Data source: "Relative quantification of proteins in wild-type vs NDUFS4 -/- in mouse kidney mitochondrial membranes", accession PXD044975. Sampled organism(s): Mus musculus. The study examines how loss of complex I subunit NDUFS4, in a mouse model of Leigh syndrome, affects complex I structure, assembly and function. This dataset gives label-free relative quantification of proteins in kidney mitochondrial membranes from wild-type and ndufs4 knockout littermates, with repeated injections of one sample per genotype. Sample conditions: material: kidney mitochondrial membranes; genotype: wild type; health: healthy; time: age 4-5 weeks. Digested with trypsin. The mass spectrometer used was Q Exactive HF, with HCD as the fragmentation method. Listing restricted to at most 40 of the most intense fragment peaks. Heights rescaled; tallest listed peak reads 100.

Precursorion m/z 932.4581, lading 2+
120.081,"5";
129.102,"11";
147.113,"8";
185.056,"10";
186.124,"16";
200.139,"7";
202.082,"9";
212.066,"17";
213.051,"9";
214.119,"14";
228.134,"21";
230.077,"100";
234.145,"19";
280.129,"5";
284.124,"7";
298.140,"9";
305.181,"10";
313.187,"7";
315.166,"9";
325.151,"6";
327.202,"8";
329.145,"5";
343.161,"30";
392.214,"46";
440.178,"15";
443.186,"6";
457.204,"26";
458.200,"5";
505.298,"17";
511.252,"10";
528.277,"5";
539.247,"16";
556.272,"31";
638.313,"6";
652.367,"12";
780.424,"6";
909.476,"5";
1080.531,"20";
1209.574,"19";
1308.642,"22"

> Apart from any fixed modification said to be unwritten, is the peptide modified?
No, there is none to report.

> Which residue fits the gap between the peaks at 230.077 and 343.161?
That is a gap of 113.084, so it matches leucine or isoleucine (L/I) (residue mass 113.084).

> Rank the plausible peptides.
  DNINVVEGNEQFISASK | 99%

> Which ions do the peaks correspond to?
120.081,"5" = imm(F);
129.102,"11" = y(1)-H2O+;
147.113,"8" = y(1)+;
185.056,"10" = ?;
186.124,"16" = internal NV-CO;
200.139,"7" = internal NI-CO;
202.082,"9" = a(2)+;
212.066,"17" = b(2)-H2O+;
213.051,"9" = b(2)-NH3+;
214.119,"14" = internal NV;
228.134,"21" = internal NI;
230.077,"100" = b(2)+;
234.145,"19" = y(2)+;
280.129,"5" = ?;
284.124,"7" = ?;
298.140,"9" = ?;
305.181,"10" = y(3)+;
313.187,"7" = internal NVV;
315.166,"9" = a(3)+;
325.151,"6" = b(3)-H2O+;
327.202,"8" = internal INV;
329.145,"5" = ?;
343.161,"30" = b(3)+;
392.214,"46" = y(4)+;
440.178,"15" = b(4)-NH3+;
443.186,"6" = ?;
457.204,"26" = b(4)+;
458.200,"5" = ?;
505.298,"17" = y(5)+;
511.252,"10" = ?;
528.277,"5" = a(5)+;
539.247,"16" = b(5)-NH3+;
556.272,"31" = b(5)+;
638.313,"6" = b(6)-NH3+;
652.367,"12" = y(6)+;
780.424,"6" = y(7)+;
909.476,"5" = y(8)+;
1080.531,"20" = y(10)+;
1209.574,"19" = y(11)+;
1308.642,"22" = y(12)+

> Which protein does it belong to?
Serine protease 1 (PRSS1, P00760, Bos taurus), residues 76 to 92.

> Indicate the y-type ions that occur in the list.
y1, y2, y3, y4, y5, y6, y7, y8, y10, y11 and y12.

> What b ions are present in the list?
b2, b3, b4 and b5.

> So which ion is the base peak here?
m/z 230.077, ion b(2)+, the first 2 residues (DN), charge 1+.